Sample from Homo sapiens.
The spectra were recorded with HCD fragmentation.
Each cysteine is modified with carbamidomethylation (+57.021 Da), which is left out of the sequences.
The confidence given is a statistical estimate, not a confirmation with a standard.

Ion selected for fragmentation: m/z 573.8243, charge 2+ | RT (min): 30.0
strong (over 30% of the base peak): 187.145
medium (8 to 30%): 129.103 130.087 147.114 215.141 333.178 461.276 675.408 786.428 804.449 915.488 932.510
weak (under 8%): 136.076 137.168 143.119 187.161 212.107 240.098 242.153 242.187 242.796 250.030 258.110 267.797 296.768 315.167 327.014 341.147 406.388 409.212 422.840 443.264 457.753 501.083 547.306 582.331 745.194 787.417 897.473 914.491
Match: TLQETLKGEK
Reliability: near certain, 99%
Modified residues: none; Chemical formula: C49H87N13O18; Error: +4.2 ppm; Protein: Endonuclease/exonuclease/phosphatase family domain-containing protein 1 (EEPD1, Q7L9B9); Species: Homo sapiens; Order not fixed by the main ion series: T1-L2, T5-L6, G8-E9
Marked peaks:
- y1-H2O, 129.103
- y1-NH3, 130.087
- y1, 147.114
- a2, 187.145
- b2, 215.141
- int(QE-H2O), 240.098
- int(LQ), 242.153
- int(LK), 242.187
- int(QE), 258.110
- y3-H2O, 315.167
- y3, 333.178
- y4-H2O, 443.264
- y8-H2O^2+, 457.753
- y4, 461.276
- y6, 675.408
- y7-NH3, 787.417
- y7, 804.449
- y8-H2O, 914.491
- y8-NH3, 915.488
- y8, 932.510